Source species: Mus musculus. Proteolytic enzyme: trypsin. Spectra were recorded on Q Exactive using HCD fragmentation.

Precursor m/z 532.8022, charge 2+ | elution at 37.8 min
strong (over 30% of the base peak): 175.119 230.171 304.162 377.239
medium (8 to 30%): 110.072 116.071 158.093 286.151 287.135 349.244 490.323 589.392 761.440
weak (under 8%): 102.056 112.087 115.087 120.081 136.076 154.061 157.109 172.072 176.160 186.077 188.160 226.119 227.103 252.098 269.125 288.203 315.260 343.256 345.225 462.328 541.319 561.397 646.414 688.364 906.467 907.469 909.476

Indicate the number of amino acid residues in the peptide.
The peptide is 7 residues long.

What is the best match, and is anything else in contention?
{"[TMT6plex]-FIVGDER": "99%"}

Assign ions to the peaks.
mz,ion
175.119,y1
304.162,y2
688.364,y6
377.239,b1
490.323,b2
589.392,b3
646.414,b4
761.440,b5
157.109,y1-H2O
158.093,y1-NH3
286.151,y2-H2O
287.135,y2-NH3
349.244,a1
462.328,a2
561.397,a3
102.056,immonium E
112.087,immonium R-NH3
120.081,immonium F
230.171,intact tag